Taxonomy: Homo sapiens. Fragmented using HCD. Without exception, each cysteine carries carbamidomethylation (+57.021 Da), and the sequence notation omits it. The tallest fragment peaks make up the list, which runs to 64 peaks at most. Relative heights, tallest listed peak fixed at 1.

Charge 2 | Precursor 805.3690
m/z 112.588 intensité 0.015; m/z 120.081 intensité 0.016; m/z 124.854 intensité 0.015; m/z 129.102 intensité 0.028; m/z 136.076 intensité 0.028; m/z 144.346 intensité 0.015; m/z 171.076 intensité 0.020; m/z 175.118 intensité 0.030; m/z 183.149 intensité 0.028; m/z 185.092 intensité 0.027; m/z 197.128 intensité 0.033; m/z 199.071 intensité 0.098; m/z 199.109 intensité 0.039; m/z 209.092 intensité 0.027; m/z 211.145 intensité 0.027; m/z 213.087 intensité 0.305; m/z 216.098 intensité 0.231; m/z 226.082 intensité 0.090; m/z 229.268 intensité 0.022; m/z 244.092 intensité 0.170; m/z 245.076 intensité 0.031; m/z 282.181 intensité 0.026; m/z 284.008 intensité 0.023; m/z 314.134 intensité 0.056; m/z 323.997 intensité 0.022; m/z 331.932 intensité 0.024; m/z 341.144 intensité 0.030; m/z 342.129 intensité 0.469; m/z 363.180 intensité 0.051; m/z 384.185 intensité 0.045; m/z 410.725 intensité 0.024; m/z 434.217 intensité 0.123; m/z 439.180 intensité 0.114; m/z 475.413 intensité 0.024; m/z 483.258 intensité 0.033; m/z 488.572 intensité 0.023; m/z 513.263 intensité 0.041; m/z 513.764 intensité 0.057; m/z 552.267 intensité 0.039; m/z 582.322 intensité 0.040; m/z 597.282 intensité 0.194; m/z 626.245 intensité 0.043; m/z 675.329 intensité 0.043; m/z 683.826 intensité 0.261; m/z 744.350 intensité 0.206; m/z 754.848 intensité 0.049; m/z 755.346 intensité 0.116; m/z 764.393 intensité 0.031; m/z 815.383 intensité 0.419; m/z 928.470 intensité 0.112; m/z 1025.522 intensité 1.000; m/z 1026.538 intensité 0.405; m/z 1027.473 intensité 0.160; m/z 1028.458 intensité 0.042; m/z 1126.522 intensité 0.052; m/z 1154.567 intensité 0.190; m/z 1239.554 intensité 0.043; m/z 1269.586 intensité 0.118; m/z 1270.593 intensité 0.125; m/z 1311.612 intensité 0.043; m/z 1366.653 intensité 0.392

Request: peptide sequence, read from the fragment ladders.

Given a precursor m/z of 805.3690 and a charge of 2+, the neutral mass equals 1608.723 Da.

With water plus a proton (19.018) as the starting point, the y ladder from the C-terminus reads:
y1 175.118: +156.100 = R
y3 363.180: +188.062 = perhaps G + M, or S + T (order unknown)
y4 434.217: +71.037 = A
y5 597.282: +163.065 = Y
y6 744.350: +147.068 = F
y7 815.383: +71.033 = A
y8 928.470: +113.087 = L/I
y9 1025.522: +97.052 = P
y10 1154.567: +129.045 = E
y11 1269.586: +115.019 = D
y12 1366.653: +97.067 = P
Subtracting the last y ion from MH+: 243.08 = perhaps D + Q, or E + N (order unknown)

With a proton (1.007) as the starting point, the b ladder from the N-terminus reads:
b2 244.092: +243.085 = perhaps D + Q, or E + N, or G + W (order unknown)
b3 341.144: +97.052 = P

Partial sequence: (243.085 Da)PDEPLAFYA(188.062 Da)R. Each L may be isoleucine.

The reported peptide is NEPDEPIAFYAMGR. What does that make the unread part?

NE accounts for the 243.085 gap (calc. 243.086).
MG accounts for the 188.062 gap (calc. 188.062).
Whole peptide: calculated 1608.724 Da, measured 1608.723.

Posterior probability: 99%
Assigned peaks: imm F (120.081), imm Y (136.076), y1 (175.118), int PI-CO (183.149), int PD-CO (185.092), int PI (211.145), int PD (213.087), a2 (216.098), b2-H2O (226.082), b2 (244.092), int DE (245.076), int PIA (282.181), b3 (341.144), int EPD (342.129), y3 (363.180), y4 (434.217), int PDEP (439.180), y9^2 (513.263), int PDEPI (552.267), y5 (597.282), y12^2 (683.826), y6 (744.350), y7 (815.383), y8 (928.470), y9 (1025.522), y10 (1154.567), y11 (1269.586), y11 M+1 (1270.593), y12 (1366.653)